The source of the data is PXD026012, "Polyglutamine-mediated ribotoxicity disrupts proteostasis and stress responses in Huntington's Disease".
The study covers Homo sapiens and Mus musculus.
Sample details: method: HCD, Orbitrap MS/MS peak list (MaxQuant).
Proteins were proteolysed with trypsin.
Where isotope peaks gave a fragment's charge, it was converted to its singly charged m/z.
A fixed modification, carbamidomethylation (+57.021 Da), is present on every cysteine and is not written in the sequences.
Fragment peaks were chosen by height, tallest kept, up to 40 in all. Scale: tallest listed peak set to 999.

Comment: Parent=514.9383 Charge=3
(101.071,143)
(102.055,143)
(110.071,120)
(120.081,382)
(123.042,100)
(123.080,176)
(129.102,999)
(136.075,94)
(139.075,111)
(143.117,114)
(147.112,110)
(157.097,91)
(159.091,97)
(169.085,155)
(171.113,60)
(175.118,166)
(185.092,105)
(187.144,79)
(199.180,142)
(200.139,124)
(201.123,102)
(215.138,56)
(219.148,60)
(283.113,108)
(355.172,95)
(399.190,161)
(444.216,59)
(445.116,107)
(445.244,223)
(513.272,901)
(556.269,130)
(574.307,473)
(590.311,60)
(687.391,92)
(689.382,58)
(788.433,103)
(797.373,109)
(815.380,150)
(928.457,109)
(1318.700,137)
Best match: SPSNGLAQTLNWVR
Estimated confidence: 0.90
Molecular formula: C67H107N21O21
Theoretical neutral mass: 1541.7950 Da
Intensity explained: 21%
Bond coverage: 6 of 13
Neutral mass: 1541.793 Da
Peak identities: [(101.071, "imm Q"), (157.097, "a2"), (159.091, "imm W"), (175.118, "y1"), (185.092, "b2"), (556.269, "b6"), (574.307, "y4"), (687.391, "y5"), (788.433, "y6")]